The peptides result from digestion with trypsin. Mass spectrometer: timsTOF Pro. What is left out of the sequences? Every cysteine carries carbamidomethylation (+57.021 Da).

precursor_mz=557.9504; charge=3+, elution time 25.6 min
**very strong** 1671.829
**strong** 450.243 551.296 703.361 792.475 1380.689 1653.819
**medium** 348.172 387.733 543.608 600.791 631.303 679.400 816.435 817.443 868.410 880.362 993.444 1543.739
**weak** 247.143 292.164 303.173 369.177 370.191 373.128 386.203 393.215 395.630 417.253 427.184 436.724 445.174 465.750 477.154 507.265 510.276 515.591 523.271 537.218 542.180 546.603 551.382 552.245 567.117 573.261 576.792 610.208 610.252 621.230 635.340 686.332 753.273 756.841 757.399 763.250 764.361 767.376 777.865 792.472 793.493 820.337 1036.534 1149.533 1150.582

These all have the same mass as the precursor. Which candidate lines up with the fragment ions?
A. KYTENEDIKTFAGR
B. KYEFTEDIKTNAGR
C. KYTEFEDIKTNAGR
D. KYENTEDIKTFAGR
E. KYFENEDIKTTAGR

A = KYTENEDIKTFAGR. b and y ions matched in the spectrum: 13 for A, 4 for B, 6 for C, 11 for D and 4 for E.

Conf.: confident
Explained peaks:
m/z 292.164: b2
m/z 303.173: y3
m/z 387.733: y7-18^2
m/z 393.215: b3
m/z 450.243: y4
m/z 551.296: y5
m/z 631.303: y11-18^2
m/z 679.400: y6
m/z 792.472: y7
m/z 880.362: b7
m/z 993.444: b8
m/z 1036.534: y9
m/z 1150.582: y10
m/z 1380.689: y12
m/z 1543.739: y13
m/z 1671.829: precursor